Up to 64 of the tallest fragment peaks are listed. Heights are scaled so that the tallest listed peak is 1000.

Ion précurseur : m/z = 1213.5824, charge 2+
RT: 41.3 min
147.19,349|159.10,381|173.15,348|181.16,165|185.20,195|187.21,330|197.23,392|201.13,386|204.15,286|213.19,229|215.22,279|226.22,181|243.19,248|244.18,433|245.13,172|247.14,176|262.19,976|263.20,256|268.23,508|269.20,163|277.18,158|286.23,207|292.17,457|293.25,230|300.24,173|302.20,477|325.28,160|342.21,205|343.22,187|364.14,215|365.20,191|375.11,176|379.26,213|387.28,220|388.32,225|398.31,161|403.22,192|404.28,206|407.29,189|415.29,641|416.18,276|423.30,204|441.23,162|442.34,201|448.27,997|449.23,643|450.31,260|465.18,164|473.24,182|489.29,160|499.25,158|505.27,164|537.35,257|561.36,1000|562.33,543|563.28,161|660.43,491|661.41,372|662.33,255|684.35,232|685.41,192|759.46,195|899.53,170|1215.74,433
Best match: LTAEYQTENNNFNQVVLWDK
Reliability: highly likely, 90%
Precursor mass error: -2.0 ppm; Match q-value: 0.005; From protein: Signal peptidase complex subunit 3 (LOC727074, A0A7M7G8Y9); Residues: 89-108; Protein's organism: Apis mellifera; Observed mass: 2425.150 Da
Annotated peaks: [(147.19, "y1 +K"), (262.19, "y2 +D"), (448.27, "y3 +W"), (561.36, "y4 +L"), (660.43, "y5 +V"), (759.46, "y6 +V"), (215.22, "b2 +LT"), (286.23, "b3 +A"), (415.29, "b4 +E"), (244.18, "y2-18"), (197.23, "b2-18"), (268.23, "b3-18"), (187.21, "a2"), (387.28, "a4"), (159.10, "W immonium")]

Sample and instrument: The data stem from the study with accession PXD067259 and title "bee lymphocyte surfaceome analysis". This one is from Apis mellifera. Recorded for this sample: material: hemocytes; extract: cell-surface tryptic shaving peptides. Digestion: trypsin. The instrument was Orbitrap Exploris 240, and the fragmentation method was HCD. The fragment scans are low resolution (about ±0.5 m/z).